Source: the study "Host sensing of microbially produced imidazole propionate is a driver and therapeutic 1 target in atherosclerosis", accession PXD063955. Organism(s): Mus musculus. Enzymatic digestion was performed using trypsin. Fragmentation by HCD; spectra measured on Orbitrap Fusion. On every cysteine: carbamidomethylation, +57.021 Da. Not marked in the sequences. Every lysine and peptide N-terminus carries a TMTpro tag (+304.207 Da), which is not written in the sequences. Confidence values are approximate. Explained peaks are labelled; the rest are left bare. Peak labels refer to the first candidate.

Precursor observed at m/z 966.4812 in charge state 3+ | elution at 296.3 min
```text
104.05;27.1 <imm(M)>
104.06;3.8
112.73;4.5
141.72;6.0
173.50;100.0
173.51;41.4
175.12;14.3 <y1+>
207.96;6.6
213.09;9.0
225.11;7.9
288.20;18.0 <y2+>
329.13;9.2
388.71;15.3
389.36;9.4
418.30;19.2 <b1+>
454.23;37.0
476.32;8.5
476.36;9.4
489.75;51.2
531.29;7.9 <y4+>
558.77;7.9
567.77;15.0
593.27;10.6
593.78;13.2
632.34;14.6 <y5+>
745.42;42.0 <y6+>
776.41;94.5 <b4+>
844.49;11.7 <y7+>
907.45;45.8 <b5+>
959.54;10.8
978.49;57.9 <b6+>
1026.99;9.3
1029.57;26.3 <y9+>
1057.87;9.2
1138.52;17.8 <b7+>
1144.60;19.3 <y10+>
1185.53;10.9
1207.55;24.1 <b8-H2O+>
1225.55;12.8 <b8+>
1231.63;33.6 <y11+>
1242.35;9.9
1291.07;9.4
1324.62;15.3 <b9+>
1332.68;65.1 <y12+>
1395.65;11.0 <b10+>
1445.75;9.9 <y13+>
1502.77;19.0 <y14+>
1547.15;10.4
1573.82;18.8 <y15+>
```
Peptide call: LNEDMACSVAGITSDANVLTNELR
Confidence: 0.99
Modified residues: only the fixed ones; Elemental formula: C113[13C]7H202N32[15N]2O44S2; Error: -0.5 ppm; Share of listed intensity explained: 59%; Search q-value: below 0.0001; Protein: Proteasome subunit alpha type-4 (Psma4, Q9R1P0); Precursor neutral mass: 2896.422 Da; Stretches of unproven order: N2-D4, A16-N17, N21-E22